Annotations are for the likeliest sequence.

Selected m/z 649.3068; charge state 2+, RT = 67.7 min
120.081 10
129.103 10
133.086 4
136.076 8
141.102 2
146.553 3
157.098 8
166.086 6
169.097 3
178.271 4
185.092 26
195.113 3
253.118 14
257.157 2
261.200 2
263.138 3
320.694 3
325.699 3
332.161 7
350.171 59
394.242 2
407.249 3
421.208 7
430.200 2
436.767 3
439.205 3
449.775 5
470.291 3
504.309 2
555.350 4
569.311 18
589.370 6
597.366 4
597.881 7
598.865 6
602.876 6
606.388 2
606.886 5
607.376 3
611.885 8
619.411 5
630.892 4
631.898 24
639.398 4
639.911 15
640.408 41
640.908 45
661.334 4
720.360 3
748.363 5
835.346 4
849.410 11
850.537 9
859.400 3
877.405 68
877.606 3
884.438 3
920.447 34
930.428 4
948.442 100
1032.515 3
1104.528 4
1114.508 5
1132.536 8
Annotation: F immonium = 120.081; internal AP-CO = 141.102; internal PS-CO = 157.098; y1 = 166.086; internal AP = 169.097; internal PS = 185.092; y2 = 253.118; y3-H2O = 332.161; y3 = 350.171; y4 = 421.208; b7-H2O++ = 430.200; b7++ = 439.205; b5 = 661.334; b6 = 748.363; a7 = 849.410; b7-H2O = 859.400; b7 = 877.405; a8 = 920.447; b8-H2O = 930.428; b8 = 948.442; a10 = 1104.528; b10-H2O = 1114.508; b10 = 1132.536
Interpretation: IERDFSEAPSF
Confidence: 99%
Other possibilities: none close
Mods: none
Calculated mass: 1296.5986 Da
Error: +0.3 ppm
Explained intensity: 57%
Backbone bonds with an ion: 6 of 10
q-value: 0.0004
Species: Homo sapiens
Observed mass: 1296.599 Da

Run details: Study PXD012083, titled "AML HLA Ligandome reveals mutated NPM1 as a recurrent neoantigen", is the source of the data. Species: Homo sapiens. Experimental condition: clinical group: acute myeloid leukemia; extract: HLA-bound peptides (immunoprecipitation). The experiment did not involve protease digestion of the sample. Fragmentation was done with HCD.